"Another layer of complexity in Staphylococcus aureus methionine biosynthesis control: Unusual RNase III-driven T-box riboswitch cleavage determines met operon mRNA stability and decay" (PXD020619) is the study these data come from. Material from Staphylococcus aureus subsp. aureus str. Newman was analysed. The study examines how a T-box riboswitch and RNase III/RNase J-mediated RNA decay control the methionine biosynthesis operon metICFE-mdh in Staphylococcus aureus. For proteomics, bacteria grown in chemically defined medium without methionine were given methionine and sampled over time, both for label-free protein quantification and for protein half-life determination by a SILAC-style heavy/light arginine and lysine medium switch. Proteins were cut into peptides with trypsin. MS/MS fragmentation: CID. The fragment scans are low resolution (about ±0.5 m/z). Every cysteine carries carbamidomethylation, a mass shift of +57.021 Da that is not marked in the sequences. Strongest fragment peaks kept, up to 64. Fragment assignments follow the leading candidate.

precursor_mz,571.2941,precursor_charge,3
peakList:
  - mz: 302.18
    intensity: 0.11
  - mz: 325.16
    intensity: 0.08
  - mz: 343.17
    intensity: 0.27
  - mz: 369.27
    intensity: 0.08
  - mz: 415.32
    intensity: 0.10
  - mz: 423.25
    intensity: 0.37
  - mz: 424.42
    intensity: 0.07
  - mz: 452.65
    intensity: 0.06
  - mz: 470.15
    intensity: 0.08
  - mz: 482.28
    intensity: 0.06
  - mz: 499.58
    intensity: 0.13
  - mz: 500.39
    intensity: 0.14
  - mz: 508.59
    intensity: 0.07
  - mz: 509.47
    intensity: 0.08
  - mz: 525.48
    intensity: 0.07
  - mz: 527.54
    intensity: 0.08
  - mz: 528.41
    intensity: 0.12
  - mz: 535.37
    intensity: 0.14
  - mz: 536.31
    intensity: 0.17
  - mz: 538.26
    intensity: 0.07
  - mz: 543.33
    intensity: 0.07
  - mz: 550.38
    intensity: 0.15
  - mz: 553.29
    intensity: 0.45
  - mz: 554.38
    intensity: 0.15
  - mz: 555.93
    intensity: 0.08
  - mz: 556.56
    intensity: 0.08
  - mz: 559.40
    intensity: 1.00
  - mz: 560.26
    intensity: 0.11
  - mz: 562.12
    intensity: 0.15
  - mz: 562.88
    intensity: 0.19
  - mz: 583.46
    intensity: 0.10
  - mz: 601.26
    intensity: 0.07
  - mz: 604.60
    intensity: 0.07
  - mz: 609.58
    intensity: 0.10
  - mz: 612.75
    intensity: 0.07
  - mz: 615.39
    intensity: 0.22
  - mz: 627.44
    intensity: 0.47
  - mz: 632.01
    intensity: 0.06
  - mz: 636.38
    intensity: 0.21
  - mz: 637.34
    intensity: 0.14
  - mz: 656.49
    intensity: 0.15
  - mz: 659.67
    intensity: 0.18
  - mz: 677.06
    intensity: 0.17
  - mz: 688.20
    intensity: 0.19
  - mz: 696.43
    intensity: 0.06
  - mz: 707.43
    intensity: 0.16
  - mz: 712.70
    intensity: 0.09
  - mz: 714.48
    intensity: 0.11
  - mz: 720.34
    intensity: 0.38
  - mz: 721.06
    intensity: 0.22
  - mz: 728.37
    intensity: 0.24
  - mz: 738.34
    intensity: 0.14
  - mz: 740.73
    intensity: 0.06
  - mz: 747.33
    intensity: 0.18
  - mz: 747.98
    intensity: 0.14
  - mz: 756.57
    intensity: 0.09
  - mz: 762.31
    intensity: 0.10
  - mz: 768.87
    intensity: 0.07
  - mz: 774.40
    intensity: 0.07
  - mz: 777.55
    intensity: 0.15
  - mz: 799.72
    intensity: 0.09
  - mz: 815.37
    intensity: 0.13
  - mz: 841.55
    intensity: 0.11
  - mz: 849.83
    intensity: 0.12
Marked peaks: 720.34: y(7)-18 | 423.25: y(4) | 536.31: y(5) | 656.49: y(12)^2+ | 738.34: y(7) | 714.48: b(7) | 302.18: b(3) | 756.57: y(14)^2+ | 556.56: y(10)^2+ | 424.42: y(4) iso1 | 601.26: b(6) | 538.26: b(10)^2+ | 696.43: b(7)-18
Possible peptides:
#1 AETVEALMETTLPNGK[Label:13C(6)15N(2)] (confidence 99%)
Modifications: a heavy SILAC label on K16 | Molecular formula: C66[13C]6H122N16[15N]2O27S | Monoisotopic mass: 1710.8590 Da | Mass error: +0.9 ppm | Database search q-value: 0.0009 | Neutral mass: 1710.860 Da